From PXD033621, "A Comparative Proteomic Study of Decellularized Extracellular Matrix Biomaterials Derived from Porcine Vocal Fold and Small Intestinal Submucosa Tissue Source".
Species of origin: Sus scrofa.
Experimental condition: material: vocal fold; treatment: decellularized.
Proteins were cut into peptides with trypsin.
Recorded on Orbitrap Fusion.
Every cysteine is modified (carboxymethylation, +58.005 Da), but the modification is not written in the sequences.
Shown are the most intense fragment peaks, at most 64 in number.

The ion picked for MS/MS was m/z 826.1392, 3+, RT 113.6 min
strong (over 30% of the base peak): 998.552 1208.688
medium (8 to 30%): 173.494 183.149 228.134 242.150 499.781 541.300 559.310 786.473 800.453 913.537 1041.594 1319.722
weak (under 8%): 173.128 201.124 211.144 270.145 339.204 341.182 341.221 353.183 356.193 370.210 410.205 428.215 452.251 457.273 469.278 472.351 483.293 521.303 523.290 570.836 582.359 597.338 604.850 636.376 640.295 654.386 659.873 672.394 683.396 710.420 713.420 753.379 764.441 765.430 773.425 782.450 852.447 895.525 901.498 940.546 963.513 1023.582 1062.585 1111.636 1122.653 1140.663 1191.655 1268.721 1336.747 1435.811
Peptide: VTSASILQLQVQPLPNGQELLVK isolated at M+1 (0.90)
Modifications: none | Theoretical neutral mass: 2474.4108 Da | Share of listed intensity explained: 27% | Backbone bonds with an ion: 10 of 22 | Precursor neutral mass: 2475.396 Da (M+1 peak) | Order not fixed by the main ion series: V1-T2, S3-I6, P13-N16, G17-E19, L20-K23
Peak identities:
- 1041.59: b_10
- 800.45: b_8
- 786.47: y_7
- 541.30: b_6-H2O
- 559.31: b_6
- 913.54: b_9
- 1140.66: b_11
- 659.87: y_12-NH3^2
- 672.39: b_7
- 469.28: int. QLQV
- 1268.72: b_12
- 201.12: b_2
- 173.13: a_2
- 341.18: b_4-H2O
- 483.29: int. LQLQ
- 356.19: int. QVQ
- 370.21: int. QLQ
- 895.53: b_9-H2O
- 654.39: b_7-H2O
- 428.22: b_5-H2O
- 270.15: b_3-H2O
- 1023.58: b_10-H2O
- 472.35: y_4
- 339.20: int. QPL
- 341.22: int. LQV
- 1122.65: b_11-H2O